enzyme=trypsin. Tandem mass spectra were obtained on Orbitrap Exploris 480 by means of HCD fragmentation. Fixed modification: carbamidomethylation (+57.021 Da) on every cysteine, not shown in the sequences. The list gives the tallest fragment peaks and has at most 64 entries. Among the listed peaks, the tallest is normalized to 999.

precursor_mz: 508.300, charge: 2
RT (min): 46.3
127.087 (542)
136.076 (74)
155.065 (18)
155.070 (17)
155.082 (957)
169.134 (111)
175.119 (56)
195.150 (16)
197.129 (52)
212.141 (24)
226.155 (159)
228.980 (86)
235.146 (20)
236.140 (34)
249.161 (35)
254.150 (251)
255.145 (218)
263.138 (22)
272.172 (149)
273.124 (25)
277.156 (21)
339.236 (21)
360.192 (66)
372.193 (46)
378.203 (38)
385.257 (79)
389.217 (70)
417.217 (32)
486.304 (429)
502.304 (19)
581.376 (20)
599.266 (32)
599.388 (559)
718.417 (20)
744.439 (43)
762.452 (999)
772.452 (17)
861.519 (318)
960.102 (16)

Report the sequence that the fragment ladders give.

The precursor's neutral mass is 1014.585 Da, given m/z 508.300 and charge 2+.

y fragments, read from the C-terminus, starting with one water and one proton (19.018):
y1 175.119: +156.101 = R
y2 272.172: +97.053 = P
y3 385.257: +113.085 = L/I
y4 486.304: +101.047 = T
y5 599.388: +113.084 = L/I
y6 762.452: +163.064 = Y
y7 861.519: +99.067 = V
Last y ion to whole peptide (MH+): 154.07 = a gap consistent with G + P

b ions read from the N-terminal end; the starting point is a proton (1.007):
b2 155.082: +154.075 = a gap consistent with G + P
b3 254.150: +99.068 = V
b4 417.217: +163.067 = Y

That gives [154.075 Da]VYLTLPR; these steps do not settle the rest. L stands for leucine or isoleucine, which have the same mass.

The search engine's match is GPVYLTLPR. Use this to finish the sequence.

154.075 = GP (calculated 154.074)
The whole peptide comes to 1014.586 Da, against 1014.585 measured.

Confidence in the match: 99%
Peak annotations: a2 = 127.087; Imm-Y = 136.076; b2 = 155.082; internal PV-CO = 169.134; y1 = 175.119; internal PV = 197.129; a3 = 226.155; internal VY-CO = 235.146; b3-H2O = 236.140; internal YL-CO = 249.161; b3 = 254.150; y2-NH3 = 255.145; internal VY = 263.138; y2 = 272.172; internal YL = 277.156; internal PVY = 360.192; internal YLT = 378.203; y3 = 385.257; a4 = 389.217; b4 = 417.217; y4 = 486.304; y5-H2O = 581.376; y5 = 599.388; y6 = 762.452; y7 = 861.519